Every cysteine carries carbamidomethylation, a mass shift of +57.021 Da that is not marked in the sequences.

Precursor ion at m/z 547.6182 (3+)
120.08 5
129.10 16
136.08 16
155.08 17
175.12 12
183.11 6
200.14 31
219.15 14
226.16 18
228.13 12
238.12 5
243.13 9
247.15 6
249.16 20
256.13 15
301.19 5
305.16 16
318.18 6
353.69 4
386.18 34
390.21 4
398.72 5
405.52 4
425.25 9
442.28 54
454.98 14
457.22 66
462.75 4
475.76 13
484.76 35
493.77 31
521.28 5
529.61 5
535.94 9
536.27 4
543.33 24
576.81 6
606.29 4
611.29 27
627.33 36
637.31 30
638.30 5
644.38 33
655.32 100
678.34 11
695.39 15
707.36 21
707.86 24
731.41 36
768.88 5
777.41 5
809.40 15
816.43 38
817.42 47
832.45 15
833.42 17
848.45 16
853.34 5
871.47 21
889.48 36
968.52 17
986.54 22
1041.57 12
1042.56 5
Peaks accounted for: 155.08: internal-PG; 175.12: y1; 238.12: internal-TPG-H2O; 256.13: internal-TPG; 386.18: b3; 425.25: y4-NH3; 442.28: y4; 457.22: b4; 484.76: y10-H2O++; 493.77: y10++; 543.33: y5; 627.33: a6; 637.31: b6-H2O; 644.38: y6; 655.32: b6; 731.41: y7; 809.40: b8; 832.45: y8; 871.47: y9-H2O; 889.48: y9; 968.52: y10-H2O; 986.54: y10
Sequences that fit:
1. RNDAPTPGTSTTPGLR, 0.99
Modifications: none | Intensity explained: 56% | Bond coverage: 10 of 15 | Protein: Transducin-like enhancer protein 3 (TLE3, Q04726) | Taxon: Homo sapiens

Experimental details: Sample from Homo sapiens. These are HCD spectra.